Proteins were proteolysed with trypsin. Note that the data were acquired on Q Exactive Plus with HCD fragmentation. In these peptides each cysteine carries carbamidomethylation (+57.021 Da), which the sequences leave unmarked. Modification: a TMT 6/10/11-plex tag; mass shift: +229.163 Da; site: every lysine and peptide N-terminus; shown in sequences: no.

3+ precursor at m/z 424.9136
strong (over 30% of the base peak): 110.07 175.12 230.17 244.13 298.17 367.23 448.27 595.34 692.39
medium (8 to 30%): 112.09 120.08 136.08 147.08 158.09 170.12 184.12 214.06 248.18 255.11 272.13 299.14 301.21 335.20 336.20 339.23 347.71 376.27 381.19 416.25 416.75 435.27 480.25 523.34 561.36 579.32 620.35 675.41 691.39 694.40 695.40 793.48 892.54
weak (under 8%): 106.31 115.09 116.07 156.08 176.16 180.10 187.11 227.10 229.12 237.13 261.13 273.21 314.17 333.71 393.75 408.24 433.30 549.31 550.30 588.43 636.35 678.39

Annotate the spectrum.
ion	m/z
Imm-H	110.07
y1	147.08
b1^2	184.12
y2-17	227.10
int(ID)	229.12
tag ion	230.17
int(VH)	237.13
y2	244.13
b3^2	298.17
int(DVV)	314.17
int(VVH)	336.20
a1	339.23
b4^2	347.71
b1	367.23
y3	381.19
int(VVVH)	435.27
y4	480.25
y5	579.32
b3	595.34
y6	678.39
b4	694.40
b5	793.48
b6	892.54

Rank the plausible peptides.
{"HIDVVVHPQ": 0.99}

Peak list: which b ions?
b1, b3, b4, b5 and b6.